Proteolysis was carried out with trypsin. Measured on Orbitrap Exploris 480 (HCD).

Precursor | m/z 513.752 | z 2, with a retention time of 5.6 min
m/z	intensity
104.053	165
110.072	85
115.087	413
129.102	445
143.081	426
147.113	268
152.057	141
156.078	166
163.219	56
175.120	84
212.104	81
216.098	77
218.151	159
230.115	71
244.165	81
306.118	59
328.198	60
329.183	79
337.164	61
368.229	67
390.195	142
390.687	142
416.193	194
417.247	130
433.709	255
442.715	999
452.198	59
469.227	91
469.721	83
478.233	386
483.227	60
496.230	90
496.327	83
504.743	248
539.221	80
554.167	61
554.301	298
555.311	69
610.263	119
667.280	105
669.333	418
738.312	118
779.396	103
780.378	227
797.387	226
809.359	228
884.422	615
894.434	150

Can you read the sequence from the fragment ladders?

The precursor ion at m/z 513.752 carries charge 2+, so its neutral mass is 1025.489 Da.

The y ladder begins at 19.018 (water plus a proton) and is read from the C-terminus:
y1 147.113: +128.095 = K
y2 218.151: +71.038 = A
y4 417.247: +199.096 = perhaps A + Q (order unknown)
y5 554.301: +137.054 = H
y6 669.333: +115.032 = D
y7 797.387: +128.054 = Q
y8 884.422: +87.035 = S
Remainder from the last y ion to MH+: 142.07 = tentatively A + A

b series, read from the N-terminus, beginning at a proton (1.007):
b2 143.081: +142.074 = tentatively A + A
b3 230.115: +87.034 = S
b(n) 610.263: +380.148 = a gap of unknown composition
b(n) 809.359: +199.096 = perhaps A + Q (order unknown)
From the final b ion to the full peptide (MH+, water subtracted): 199.13 = perhaps A + K (order unknown)

Result: [142.074]SQDH[199.096]AK, incomplete where a mass is shown.

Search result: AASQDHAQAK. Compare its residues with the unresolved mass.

AA weighs 142.074, for the gap of 142.074.
AQ weighs 199.096, for the gap of 199.096.
The peptide's calculated mass is 1025.489 Da.

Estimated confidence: almost certain
Interpreted peaks: 147.113 is y1+, 218.151 is y2+, 417.247 is y4+, 554.301 is y5+, 669.333 is y6+, 797.387 is y7+, 884.422 is y8+, 442.715 is y8++, 478.233 is y9++, 143.081 is b2+, 230.115 is b3+, 610.263 is b6+, 809.359 is b8+, 129.102 is y1-H2O+, 328.198 is y3-H2O+, 329.183 is y3-NH3+, 390.195 is y7-H2O++, 390.687 is y7-NH3++, 433.709 is y8-H2O++, 469.227 is y9-H2O++, 469.721 is y9-NH3++, 212.104 is b3-H2O+, 115.087 is a2+, 504.743 is prec-H2O++, 216.098 is int SQ, 337.164 is int HAQ, 110.072 is imm. H